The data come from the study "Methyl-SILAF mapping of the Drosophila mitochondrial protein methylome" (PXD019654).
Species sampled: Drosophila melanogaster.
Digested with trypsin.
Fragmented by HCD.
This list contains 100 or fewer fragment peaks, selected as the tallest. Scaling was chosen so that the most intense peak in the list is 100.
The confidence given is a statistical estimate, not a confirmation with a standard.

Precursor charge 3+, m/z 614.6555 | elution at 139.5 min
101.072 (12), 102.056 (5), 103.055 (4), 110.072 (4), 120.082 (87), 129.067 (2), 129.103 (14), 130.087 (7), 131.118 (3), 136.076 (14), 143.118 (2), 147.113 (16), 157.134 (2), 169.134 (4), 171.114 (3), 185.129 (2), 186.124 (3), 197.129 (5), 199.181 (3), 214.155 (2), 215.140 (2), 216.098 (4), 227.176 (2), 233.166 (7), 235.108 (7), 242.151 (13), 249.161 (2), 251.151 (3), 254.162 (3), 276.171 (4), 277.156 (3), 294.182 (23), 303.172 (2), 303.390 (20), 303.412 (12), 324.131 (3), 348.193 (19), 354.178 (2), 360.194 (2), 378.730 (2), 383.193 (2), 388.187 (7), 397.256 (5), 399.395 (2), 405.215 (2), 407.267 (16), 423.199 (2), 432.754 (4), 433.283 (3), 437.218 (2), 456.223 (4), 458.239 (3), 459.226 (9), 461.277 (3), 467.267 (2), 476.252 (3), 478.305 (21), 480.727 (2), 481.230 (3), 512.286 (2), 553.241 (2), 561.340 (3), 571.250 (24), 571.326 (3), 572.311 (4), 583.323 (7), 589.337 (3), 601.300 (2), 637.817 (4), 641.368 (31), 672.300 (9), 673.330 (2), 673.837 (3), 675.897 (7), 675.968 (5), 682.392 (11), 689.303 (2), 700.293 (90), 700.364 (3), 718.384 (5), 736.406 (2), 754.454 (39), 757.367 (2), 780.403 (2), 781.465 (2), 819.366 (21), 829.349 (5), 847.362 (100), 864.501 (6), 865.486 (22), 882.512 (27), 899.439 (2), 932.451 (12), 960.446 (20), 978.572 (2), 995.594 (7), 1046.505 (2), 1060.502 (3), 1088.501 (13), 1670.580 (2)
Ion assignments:
m/z 147.113: y_1+ +K
m/z 294.182: y_2+ +F
m/z 407.267: y_3+ +L
m/z 478.305: y_4+ +A
m/z 641.368: y_5+ +Y
m/z 754.454: y_6+ +L
m/z 882.512: y_7+ +Q
m/z 995.594: y_8+ +L
m/z 254.162: b_2+ +RP
m/z 456.223: b_4+ +SD
m/z 571.250: b_5+ +D
m/z 700.293: b_6+ +E
m/z 847.362: b_7+ +F
m/z 960.446: b_8+ +L
m/z 480.727: b_8++
m/z 1088.501: b_9+ +Q
m/z 601.300: b_10++ +L
m/z 129.103: y_1-H2O+
m/z 130.087: y_1-NH3+
m/z 276.171: y_2-H2O+
m/z 277.156: y_2-NH3+
m/z 461.277: y_4-NH3+
m/z 865.486: y_7-NH3+
m/z 978.572: y_8-NH3+
m/z 553.241: b_5-H2O+
m/z 829.349: b_7-H2O+
m/z 672.300: a_6+
m/z 819.366: a_7+
m/z 932.451: a_8+
m/z 157.134: AL-CO internal
m/z 185.129: AL internal
m/z 214.155: LQ-CO internal
m/z 235.108: YA internal
m/z 242.151: LQ internal
m/z 348.193: LYA internal
m/z 405.215: QLY internal
m/z 476.252: QLYA internal
m/z 101.072: imm(Q)
m/z 102.056: imm(E)
m/z 120.082: imm(F)
m/z 136.076: imm(Y)
Rank 1: RPSDDEFLQLYALFK
Probability correct: 99%
Runners-up: none found
Modified residues: none | Chemical formula: C86H128N20O25 | Calculated monoisotopic mass: 1840.9359 Da | Explained intensity: 76% | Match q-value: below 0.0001 | Species: Drosophila melanogaster | Precursor neutral mass: 1840.945 Da | Order taken from the database: R1-P2, S3-D4